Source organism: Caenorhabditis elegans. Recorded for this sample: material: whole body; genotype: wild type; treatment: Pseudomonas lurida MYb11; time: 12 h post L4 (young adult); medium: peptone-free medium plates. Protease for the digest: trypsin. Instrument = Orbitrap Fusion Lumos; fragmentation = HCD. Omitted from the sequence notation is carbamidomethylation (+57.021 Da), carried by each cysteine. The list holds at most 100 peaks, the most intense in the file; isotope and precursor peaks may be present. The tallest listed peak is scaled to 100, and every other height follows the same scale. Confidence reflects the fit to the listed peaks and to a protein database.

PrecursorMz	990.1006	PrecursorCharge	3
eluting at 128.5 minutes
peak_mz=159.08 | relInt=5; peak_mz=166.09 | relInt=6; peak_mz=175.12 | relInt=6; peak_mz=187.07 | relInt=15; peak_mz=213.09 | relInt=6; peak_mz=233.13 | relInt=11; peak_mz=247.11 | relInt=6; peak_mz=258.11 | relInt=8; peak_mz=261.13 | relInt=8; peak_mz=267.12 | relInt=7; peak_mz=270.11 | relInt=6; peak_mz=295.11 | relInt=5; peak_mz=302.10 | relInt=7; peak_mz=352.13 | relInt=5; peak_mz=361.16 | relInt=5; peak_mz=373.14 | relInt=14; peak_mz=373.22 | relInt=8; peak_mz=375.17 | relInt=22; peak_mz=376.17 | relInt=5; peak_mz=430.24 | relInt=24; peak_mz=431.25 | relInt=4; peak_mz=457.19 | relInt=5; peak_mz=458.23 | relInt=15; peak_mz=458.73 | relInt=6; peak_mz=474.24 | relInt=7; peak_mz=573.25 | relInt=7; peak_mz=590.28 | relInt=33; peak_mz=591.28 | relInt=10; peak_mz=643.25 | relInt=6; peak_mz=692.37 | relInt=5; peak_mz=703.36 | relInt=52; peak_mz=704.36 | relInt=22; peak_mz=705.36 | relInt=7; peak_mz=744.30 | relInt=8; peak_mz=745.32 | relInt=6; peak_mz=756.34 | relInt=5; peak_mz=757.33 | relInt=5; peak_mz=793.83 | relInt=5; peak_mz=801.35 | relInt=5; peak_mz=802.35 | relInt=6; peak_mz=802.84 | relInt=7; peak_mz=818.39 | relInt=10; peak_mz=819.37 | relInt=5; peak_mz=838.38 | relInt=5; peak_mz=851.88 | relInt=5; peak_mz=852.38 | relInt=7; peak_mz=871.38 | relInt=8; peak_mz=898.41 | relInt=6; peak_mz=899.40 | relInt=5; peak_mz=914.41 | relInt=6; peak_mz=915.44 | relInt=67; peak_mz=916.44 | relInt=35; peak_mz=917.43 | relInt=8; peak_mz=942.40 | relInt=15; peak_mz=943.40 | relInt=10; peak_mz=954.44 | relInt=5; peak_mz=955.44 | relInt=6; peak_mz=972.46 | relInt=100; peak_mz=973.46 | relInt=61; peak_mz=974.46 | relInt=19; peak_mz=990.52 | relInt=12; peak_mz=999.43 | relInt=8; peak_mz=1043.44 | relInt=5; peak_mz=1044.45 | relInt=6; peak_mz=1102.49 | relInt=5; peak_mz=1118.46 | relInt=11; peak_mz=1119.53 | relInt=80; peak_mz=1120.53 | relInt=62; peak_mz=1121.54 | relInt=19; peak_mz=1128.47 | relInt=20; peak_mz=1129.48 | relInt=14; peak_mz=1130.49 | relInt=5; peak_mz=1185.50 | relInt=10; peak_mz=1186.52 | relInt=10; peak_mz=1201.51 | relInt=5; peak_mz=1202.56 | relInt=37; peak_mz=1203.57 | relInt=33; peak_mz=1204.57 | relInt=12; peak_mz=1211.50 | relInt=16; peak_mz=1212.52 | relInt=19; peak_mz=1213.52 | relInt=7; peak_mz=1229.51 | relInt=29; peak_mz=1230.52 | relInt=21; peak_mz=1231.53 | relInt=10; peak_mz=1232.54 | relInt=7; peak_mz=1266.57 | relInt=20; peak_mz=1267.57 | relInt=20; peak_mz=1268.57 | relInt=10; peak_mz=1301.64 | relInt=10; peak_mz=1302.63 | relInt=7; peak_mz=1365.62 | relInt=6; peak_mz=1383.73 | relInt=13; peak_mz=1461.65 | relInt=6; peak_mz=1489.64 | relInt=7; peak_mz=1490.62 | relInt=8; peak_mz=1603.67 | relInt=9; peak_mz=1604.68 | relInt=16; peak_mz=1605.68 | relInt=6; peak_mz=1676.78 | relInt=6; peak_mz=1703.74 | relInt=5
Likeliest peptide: ADADLGDFHGETPYNVM(ox)FGPDICGPTR [confident]
Modifications: oxidation on M17; Chemical formula: C128H186N34O44S2; Monoisotopic mass: 2967.2804 Da; Precursor mass error: -0.1 ppm; Explained intensity: 86%; Backbone bonds with an ion: 19 of 26; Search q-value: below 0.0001; Protein match: Calreticulin (crt-1, P27798); Protein positions: 111-137; Species: Caenorhabditis elegans; Observed mass: 2967.280 Da
Identified fragments: 159.08 a2, 175.12 y1, 187.07 b2, 213.09 int(PD), 233.13 int(PY-CO), 247.11 int(VM(ox)), 258.11 b3, 261.13 int(PY), 267.12 int(M(ox)F-CO), 270.11 int(GPD), 295.11 int(M(ox)F), 302.10 int(DAD), 352.13 int(M(ox)FG), 361.16 int(NVM(ox)), 373.14 b4, 373.22 y3, 375.17 int(PYN), 376.17 int(PYN) 13C, 430.24 y4, 431.25 y4 13C, 457.19 int(GDFH), 458.23 y8²⁺, 458.73 y8²⁺ 13C, 474.24 int(PYNV), 573.25 y5-NH3, 590.28 y5, 591.28 y5 13C, 703.36 y6, 704.36 y6 13C, 793.83 b15-NH3²⁺, 801.35 y7-NH3, 802.35 b15²⁺, 818.39 y7, 851.88 b16²⁺, 852.38 b16²⁺ 13C, 898.41 y8-NH3, 914.41 a9, 915.44 y8, 916.44 y8 13C, 942.40 b9, 943.40 b9 13C, 954.44 y9-H2O, 955.44 y9-NH3, 972.46 y9, 973.46 y9 13C, 974.46 y9 13C2, 999.43 b10, 1102.49 y10-NH3, 1119.53 y10, 1120.53 y10 13C, 1121.54 y10 13C2, 1128.47 b11, 1129.48 b11 13C, 1130.49 b11 13C2, 1202.56 y11-CH4SO, 1203.57 y11-CH4SO 13C, 1204.57 y11-CH4SO 13C2, 1211.50 b12-H2O, 1212.52 b12-H2O 13C, 1213.52 b12-H2O 13C2, 1229.51 b12, 1230.52 b12 13C, 1231.53 b12 13C2, 1232.54 b12 13C3, 1266.57 y11, 1267.57 y11 13C, 1268.57 y11 13C2, 1301.64 y12-CH4SO, 1302.63 y12-CH4SO 13C, 1489.64 b14, 1603.67 b15, 1604.68 b15 13C, 1605.68 b15 13C2